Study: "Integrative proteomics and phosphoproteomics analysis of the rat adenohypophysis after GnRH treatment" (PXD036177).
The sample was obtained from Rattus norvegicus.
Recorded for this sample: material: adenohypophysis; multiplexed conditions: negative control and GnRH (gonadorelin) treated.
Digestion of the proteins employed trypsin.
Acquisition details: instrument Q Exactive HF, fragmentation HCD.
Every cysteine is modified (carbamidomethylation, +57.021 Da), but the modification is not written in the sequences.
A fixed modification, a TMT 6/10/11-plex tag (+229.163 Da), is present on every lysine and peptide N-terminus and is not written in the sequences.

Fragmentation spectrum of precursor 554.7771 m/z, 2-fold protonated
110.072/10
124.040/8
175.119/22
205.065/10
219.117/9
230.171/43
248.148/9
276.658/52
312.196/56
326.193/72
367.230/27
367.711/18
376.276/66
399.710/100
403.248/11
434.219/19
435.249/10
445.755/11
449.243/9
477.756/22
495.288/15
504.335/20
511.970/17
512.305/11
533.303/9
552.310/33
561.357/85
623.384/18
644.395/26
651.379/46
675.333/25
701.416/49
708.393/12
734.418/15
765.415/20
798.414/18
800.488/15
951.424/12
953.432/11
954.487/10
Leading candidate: AMQDMQR, probability 0.80
Observed mass: 1107.540 Da
Assignments: {"175.119": "y1", "434.219": "y3", "675.333": "b4", "230.171": "tag ion"}